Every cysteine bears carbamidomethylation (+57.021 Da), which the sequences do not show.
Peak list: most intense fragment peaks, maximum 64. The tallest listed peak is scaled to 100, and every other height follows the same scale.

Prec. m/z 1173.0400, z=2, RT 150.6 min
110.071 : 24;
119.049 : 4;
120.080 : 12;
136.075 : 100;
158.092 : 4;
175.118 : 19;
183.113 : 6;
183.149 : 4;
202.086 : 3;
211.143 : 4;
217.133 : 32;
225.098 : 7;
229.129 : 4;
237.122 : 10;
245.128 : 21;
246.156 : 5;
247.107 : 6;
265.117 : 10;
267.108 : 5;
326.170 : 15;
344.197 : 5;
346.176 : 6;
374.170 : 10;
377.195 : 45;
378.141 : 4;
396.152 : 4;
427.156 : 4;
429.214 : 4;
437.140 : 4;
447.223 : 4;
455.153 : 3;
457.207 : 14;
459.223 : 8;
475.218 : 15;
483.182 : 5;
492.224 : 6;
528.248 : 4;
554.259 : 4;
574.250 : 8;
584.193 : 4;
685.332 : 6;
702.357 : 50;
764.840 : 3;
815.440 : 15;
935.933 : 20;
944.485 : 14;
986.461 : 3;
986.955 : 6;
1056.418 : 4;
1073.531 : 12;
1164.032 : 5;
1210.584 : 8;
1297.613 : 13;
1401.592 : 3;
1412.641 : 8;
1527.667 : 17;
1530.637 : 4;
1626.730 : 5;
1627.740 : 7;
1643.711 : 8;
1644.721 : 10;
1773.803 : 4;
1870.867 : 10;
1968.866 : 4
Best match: [Gln->pyro-Glu]-QVYTPFVDDSHEELPLDMAR [99%]
Modifications: cyclisation to pyroglutamate on the N-terminus; Chemical formula: C104H153N25O35S; Calculated monoisotopic mass: 2344.0682 Da; Matched intensity: 96%; Bonds covered: 16 of 19; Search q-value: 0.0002; Protein match: Uncharacterized protein (Bma-clik-1, A0A7I4NMH9); Position in protein: 348-367; Observed mass: 2344.065 Da; Residues the ladder does not order: Q1-Y3, P15-L16
Assigned peaks: 110.071 (Imm-H), 120.080 (Imm-F), 136.075 (Imm-Y), 158.092 (y1-NH3), 175.118 (y1), 183.113 (a2), 183.149 (int. LP-CO), 211.143 (int. LP), 217.133 (int. PF-CO), 225.098 (int. SH), 229.129 (y2-NH3), 237.122 (int. YT-CO), 245.128 (int. PF), 246.156 (y2), 247.107 (int. YT-H2O), 265.117 (int. YT), 267.108 (int. HE), 326.170 (int. PLD), 344.197 (int. PFV), 346.176 (a3), 374.170 (b3), 377.195 (y3), 378.141 (int. HEE-H2O), 396.152 (int. HEE), 447.223 (a4), 455.153 (int. DDSH), 457.207 (b4-H2O), 459.223 (int. PFVD), 475.218 (b4), 483.182 (int. SHEE), 492.224 (y4), 528.248 (int. PLDMA), 554.259 (b5-H2O), 574.250 (int. PFVDD), 685.332 (y6-NH3), 702.357 (y6), 815.440 (y7), 935.933 (y16^2), 944.485 (y8), 986.461 (y17^2), 986.955 (y17^2+i), 1073.531 (y9), 1164.032 (precursor-H2O^2), 1210.584 (y10), 1297.613 (y11), 1401.592 (b12), 1412.641 (y12), 1527.667 (y13), 1530.637 (b13), 1626.730 (y14), 1627.740 (y14+i), 1643.711 (b14), 1644.721 (b14+i), 1773.803 (y15), 1870.867 (y16), 1968.866 (b17)

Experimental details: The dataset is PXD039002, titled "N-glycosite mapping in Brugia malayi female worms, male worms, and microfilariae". Sample source (organism): Brugia malayi. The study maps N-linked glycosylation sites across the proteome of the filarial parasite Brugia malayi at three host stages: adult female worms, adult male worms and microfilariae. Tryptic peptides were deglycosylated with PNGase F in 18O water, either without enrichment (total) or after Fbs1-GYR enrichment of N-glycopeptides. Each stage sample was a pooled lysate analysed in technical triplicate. Cleaved with trypsin. Mass spectrometer used: Q Exactive.